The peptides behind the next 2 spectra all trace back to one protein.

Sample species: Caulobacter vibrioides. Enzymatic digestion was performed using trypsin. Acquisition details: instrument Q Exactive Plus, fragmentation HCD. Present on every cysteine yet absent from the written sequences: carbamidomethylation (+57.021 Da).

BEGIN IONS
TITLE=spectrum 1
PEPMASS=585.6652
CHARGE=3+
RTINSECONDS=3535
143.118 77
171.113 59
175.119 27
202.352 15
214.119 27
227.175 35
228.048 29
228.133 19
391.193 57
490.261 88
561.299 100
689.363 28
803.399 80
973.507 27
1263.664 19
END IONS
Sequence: GIVNLTALAVNQAVSER, probability 99%
Interpreted peaks: 175.12 (y1), 391.19 (y3), 490.26 (y4), 561.30 (y5), 689.36 (y6), 803.40 (y7), 973.51 (y9), 171.11 (b2), 143.12 (a2), 214.12 (int. VN), 228.13 (int. NL)

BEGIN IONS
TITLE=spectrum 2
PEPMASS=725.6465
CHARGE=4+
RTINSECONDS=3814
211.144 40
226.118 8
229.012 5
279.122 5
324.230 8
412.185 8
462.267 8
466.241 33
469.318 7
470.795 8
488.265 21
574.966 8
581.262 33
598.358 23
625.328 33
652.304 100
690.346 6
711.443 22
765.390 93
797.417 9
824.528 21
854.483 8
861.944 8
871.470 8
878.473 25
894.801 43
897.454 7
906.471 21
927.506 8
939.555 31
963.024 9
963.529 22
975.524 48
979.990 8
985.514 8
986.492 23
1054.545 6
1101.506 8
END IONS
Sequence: LAGKVEIIDPQADKDLFAPLIADYQR, probability 99%
Interpreted peaks: 466.24 (y3), 581.26 (y4), 652.30 (y5), 765.39 (y6), 878.47 (y7), 975.52 (y8), 488.27 (y8^2), 469.32 (b5), 598.36 (b6), 711.44 (b7), 824.53 (b8), 939.56 (b9), 797.42 (b15^2), 927.51 (b17^2), 963.02 (b18^2), 211.14 (int. PL), 226.12 (int. PQ), 324.23 (int. PLI), 412.19 (int. DPQA)

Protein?
NADP-dependent malic enzyme (CCNA_02704, A0A0H3CCV7).

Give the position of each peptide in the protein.
LAGKVEIIDPQADKDLFAPLIADYQR (489-514), GIVNLTALAVNQAVSER (739-755).

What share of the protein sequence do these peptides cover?
43 of 758 amino acid residues (6%).